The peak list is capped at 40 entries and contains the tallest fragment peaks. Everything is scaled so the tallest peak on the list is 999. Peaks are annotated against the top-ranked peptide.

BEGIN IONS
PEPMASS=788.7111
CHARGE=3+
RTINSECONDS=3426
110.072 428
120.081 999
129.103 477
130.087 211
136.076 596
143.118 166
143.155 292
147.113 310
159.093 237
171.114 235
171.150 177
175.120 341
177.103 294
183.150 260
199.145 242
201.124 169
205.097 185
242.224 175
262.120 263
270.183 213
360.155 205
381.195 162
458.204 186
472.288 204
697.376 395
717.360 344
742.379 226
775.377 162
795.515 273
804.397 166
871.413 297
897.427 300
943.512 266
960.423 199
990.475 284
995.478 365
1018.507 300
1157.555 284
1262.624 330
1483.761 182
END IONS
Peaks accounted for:
| m/z | ion |
|---|---|
| 175.120 | y1+ |
| 697.376 | y6+ |
| 943.512 | y8+ |
| 871.413 | y16++ |
| 205.097 | b2+ |
| 262.120 | b3+ |
| 177.103 | a2+ |
| 110.072 | immonium H |
| 120.081 | immonium F |
Top hit: GFGFITPDDGGEDLFVHQSGIR
Estimated confidence: strong
Molecular formula: C106H154N28O34
Calculated monoisotopic mass: 2363.1182 Da
Precursor mass error: -2.9 ppm
Matched intensity: 30%
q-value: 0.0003

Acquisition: The digest was prepared with trypsin. For these spectra the fragmentation method was HCD.